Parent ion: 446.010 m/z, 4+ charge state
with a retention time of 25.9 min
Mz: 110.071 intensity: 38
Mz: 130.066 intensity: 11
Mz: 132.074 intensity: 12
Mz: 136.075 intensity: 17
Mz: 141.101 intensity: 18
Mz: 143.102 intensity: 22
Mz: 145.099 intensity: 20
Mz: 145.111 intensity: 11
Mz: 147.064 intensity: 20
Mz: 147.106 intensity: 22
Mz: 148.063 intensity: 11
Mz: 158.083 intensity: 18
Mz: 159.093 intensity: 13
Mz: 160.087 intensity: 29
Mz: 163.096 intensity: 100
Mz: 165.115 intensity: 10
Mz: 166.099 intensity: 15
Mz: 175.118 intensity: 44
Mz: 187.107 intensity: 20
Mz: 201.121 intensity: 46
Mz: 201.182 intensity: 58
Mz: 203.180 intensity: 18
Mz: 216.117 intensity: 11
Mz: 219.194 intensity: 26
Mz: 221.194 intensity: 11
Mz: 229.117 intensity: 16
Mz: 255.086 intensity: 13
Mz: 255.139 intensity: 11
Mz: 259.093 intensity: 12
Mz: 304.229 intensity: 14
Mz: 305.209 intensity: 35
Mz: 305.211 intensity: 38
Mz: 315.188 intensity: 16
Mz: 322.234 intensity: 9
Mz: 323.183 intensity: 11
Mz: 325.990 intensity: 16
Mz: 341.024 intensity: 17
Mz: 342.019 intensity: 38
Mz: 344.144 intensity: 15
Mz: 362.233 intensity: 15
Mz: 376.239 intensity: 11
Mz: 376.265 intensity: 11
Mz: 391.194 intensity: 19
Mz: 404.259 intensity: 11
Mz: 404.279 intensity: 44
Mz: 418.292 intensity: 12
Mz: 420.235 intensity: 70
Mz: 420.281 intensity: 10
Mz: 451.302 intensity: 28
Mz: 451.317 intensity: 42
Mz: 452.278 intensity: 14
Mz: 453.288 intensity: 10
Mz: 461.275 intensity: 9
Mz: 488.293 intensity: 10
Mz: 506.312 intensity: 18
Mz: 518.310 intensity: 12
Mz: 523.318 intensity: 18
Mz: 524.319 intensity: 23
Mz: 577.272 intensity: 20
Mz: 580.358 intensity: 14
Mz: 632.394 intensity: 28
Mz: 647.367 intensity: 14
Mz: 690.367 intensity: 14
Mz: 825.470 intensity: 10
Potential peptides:
* [iTRAQ8plex]-VLDIDVNQEK[iTRAQ8plex] | good, 90%
Modifications: an iTRAQ 8-plex tag on the N-terminus and an iTRAQ 8-plex tag on K10 | Formula: C64[13C]14H133N19[15N]2O25 | Theoretical neutral mass: 1780.0192 Da | Bond coverage: 5 of 9 | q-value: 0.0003 | Protein match: S-layer protein (TEU_07190, A0A097QUH3) | Precursor neutral mass: 1780.011 Da | Order not fixed by the main ion series: L2-D3, I4-D5, V6-Q8
Labelled peaks: 305.211 [whole tag]; 404.279 [b1]; 451.317 [y1]; 461.275 [y5(2+)]; 580.358 [y2]; 632.394 [b3]

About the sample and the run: The sample is from Thermococcus eurythermalis. The sample: strain: A501; material: cells; medium: Thermococcales rich medium; genome: CP008887-CP008888. Peptides were generated by digestion with trypsin. Which instrument? TripleTOF 5600.